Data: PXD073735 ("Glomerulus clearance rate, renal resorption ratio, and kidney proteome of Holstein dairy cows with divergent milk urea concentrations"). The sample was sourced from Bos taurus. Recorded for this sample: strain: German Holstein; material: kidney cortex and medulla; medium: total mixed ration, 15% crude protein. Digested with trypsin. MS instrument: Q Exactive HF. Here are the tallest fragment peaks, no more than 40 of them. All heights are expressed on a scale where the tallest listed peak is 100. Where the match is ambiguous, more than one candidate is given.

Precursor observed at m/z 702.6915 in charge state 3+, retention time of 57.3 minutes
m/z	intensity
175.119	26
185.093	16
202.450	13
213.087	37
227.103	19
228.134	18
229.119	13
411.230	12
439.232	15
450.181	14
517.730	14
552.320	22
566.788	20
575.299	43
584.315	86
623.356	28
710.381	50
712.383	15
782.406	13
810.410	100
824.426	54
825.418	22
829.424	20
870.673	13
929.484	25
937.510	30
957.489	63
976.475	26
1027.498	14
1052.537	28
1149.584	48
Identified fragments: y_1 = 175.119, y_3 = 439.232, y_4 = 552.320, y_5 = 623.356, y_6 = 710.381, y_7 = 824.426, y_8 = 937.510, y_9 = 1052.537, y_10 = 1149.584, y_10^2 = 575.299, b_5 = 584.315, b_7 = 810.410, b_8 = 957.489, y_10-NH3^2 = 566.788, b_15-H2O^2 = 825.418, a_8 = 929.484, internal DP-CO = 185.093, internal DP = 213.087, internal PE = 227.103, internal LN = 228.134, internal DL = 229.119
Peptide: IRAQDPEFPDLNSAITYR, high
PTMs: none
Calculated mass: 2105.0542 Da
Precursor mass error: -0.7 ppm
Share of listed intensity explained: 83%
From protein: Cadherin-related family member 5 (CDHR5, A7E2Z4)
Position in protein: 378-395
Residues whose order the peaks leave open: I1-D5, P6-E7, T16-Y17